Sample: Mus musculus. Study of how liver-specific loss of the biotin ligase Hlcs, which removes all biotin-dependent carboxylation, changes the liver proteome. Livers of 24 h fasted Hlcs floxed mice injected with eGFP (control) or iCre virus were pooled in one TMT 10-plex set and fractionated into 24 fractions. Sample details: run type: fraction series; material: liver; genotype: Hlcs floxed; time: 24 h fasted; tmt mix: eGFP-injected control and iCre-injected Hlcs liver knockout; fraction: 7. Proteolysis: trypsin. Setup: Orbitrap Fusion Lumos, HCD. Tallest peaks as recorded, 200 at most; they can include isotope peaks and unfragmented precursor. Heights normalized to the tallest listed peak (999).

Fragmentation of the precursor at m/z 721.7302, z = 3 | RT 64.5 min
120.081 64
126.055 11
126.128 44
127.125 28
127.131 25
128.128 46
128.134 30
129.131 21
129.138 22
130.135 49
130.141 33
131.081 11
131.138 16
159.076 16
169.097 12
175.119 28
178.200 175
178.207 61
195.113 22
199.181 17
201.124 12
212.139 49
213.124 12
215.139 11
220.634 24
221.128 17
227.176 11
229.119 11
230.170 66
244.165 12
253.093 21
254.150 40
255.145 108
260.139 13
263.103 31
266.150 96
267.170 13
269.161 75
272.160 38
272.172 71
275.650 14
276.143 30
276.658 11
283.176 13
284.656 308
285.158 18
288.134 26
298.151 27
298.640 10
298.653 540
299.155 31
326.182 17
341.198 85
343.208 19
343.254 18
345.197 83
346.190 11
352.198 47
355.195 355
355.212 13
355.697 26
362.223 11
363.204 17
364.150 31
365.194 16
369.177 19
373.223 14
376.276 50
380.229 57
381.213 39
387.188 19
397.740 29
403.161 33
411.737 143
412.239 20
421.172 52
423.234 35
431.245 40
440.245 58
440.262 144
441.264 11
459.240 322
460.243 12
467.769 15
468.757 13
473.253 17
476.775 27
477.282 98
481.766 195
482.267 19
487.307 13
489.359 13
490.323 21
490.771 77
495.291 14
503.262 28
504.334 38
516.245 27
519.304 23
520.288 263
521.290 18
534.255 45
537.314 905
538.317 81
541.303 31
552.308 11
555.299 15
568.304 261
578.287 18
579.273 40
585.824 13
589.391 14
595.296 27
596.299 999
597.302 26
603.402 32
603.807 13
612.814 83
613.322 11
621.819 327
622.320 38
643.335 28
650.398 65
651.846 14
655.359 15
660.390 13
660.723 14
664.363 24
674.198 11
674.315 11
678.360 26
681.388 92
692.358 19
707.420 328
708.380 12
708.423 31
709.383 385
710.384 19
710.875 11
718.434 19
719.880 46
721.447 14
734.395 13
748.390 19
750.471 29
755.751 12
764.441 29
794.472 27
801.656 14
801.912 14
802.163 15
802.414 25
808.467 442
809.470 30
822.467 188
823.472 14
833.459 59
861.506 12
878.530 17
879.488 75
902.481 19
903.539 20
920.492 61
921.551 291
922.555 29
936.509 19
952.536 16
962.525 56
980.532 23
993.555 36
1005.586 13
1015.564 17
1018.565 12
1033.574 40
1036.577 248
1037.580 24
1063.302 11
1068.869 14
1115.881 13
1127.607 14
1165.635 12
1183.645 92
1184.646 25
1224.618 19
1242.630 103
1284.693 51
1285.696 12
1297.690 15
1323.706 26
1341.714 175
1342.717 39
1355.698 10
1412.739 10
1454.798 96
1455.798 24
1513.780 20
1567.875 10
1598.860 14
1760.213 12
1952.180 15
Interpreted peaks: imm(F) at 120.081; reporter at 126.128; reporter at 127.125; reporter at 127.131; reporter at 128.128; reporter at 128.134; reporter at 129.131; reporter at 129.138; reporter at 130.135; reporter at 130.141; int(GT-CO) at 131.081; reporter at 131.138; int(GT) at 159.076; int(PA) at 169.097; y1 at 175.119; int(PP) at 195.113; int(LL-CO) at 199.181; int(DL-CO) at 201.124; int(LT) at 215.139; y4^2 at 220.634; int(LL) at 227.176; int(DL) at 229.119; whole tag at 230.170; int(LGT-H2O) at 254.150; y2-NH3 at 255.145; int(FD) at 263.103; int(PPA) at 266.150; y5^2 at 269.161; int(LGT) at 272.160; y2 at 272.172; b3^2 at 298.653; b3^2 iso1 at 299.155; y3-NH3 at 326.182; y3 at 343.208; b1 at 345.197; b4-H2O^2 at 346.190; b4^2 at 355.195; b4^2 iso1 at 355.697; int(PPAP) at 363.204; int(TFD) at 364.150; int(NHL) at 365.194; int(DLTG) at 387.188; b5^2 at 411.737; b5^2 iso1 at 412.239; int(GTFD) at 421.172; y4-NH3 at 423.234; a2 at 431.245; b6^2 at 440.245; y4 at 440.262; y4 iso1 at 441.264; b2 at 459.240; b2 iso1 at 460.243; b7-H2O^2 at 481.766; b7-H2O^2 iso1 at 482.267; b7^2 at 490.771; y5-NH3 at 520.288; y5-NH3 iso1 at 521.290; y5 at 537.314; y5 iso1 at 538.317; b8-H2O^2 at 555.299; a3 at 568.304; b3-H2O at 578.287; b3-NH3 at 579.273; b3 at 596.299; b3 iso1 at 597.302; b9-H2O^2 at 612.814; b9^2 at 621.819; b9^2 iso1 at 622.320; y6 at 650.398; b10^2 at 678.360; a4 at 681.388; b4-NH3 at 692.358; y7 at 707.420; y7 iso1 at 708.423; b4 at 709.383; b4 iso1 at 710.384; b11-H2O^2 at 719.880; b12-H2O^2 at 748.390; a5 at 794.472; y8 at 808.467; y8 iso1 at 809.470; b5 at 822.467; b5 iso1 at 823.472; b6 at 879.488; b15-NH3^2 at 902.481; y9-H2O at 903.539; y9 at 921.551; y9 iso1 at 922.555; a7 at 952.536; b7-H2O at 962.525; b7 at 980.532; y10-H2O at 1018.565; y10 at 1036.577; y10 iso1 at 1037.580; b8 at 1127.607; y11-H2O at 1165.635; y11 at 1183.645; y11 iso1 at 1184.646; b9-H2O at 1224.618; b9 at 1242.630; y12 at 1284.693; y12 iso1 at 1285.696; y13-H2O at 1323.706; y13 at 1341.714; y13 iso1 at 1342.717; y14 at 1454.798; y14 iso1 at 1455.798; b12 at 1513.780; y15 at 1567.875
Call: [TMT6plex]-DNHLLGTFDLTGIPPAPR
Certainty: almost certain
Elemental formula: C95[13C]4H156N25[15N]O28 | Calculated monoisotopic mass: 2162.1687 Da | Share of listed intensity explained: 79% | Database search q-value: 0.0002